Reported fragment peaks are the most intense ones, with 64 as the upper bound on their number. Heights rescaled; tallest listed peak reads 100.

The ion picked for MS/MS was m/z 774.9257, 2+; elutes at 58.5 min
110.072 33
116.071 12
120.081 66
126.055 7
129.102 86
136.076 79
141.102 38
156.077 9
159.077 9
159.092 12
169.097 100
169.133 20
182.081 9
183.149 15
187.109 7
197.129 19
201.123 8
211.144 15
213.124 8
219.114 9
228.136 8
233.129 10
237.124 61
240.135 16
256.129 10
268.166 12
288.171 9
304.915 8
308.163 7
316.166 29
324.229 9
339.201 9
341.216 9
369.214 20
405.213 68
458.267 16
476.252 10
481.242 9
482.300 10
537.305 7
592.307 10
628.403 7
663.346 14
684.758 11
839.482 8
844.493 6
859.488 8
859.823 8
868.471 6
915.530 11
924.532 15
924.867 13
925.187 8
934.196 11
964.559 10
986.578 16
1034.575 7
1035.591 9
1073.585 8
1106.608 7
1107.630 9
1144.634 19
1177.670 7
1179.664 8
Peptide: SAPIIKSAAYAAPAFA - 99%
Elemental formula: C73H113N17O20 | Share of listed intensity explained: 40% | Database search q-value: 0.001 | Precursor neutral mass: 1547.837 Da
Fragment matches:
- 120.081: immonium F
- 136.076: immonium Y
- 159.077: b2
- 219.114: y2-H2O
- 228.136: a3
- 237.124: y2
- 240.135: internal AAP
- 256.129: b3
- 308.163: y3
- 316.166: internal PAF
- 324.229: internal PII
- 341.216: a4
- 369.214: b4
- 405.213: y4
- 476.252: y5
- 482.300: b5
- 537.305: b11 2+
- 1073.585: b11
- 1144.634: b12

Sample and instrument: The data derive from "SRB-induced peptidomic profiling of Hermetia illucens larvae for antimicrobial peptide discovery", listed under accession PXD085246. The sample originates from Hermetia illucens. The sample: material: whole larvae; time: fifth-instar larvae, 24 h after challenge; treatment: untreated control; extract: 8 M urea lysate, ultrafiltration filtrate (peptides). Enzyme: none (no digestion step). Run on Q Exactive HF-X, fragmented with HCD.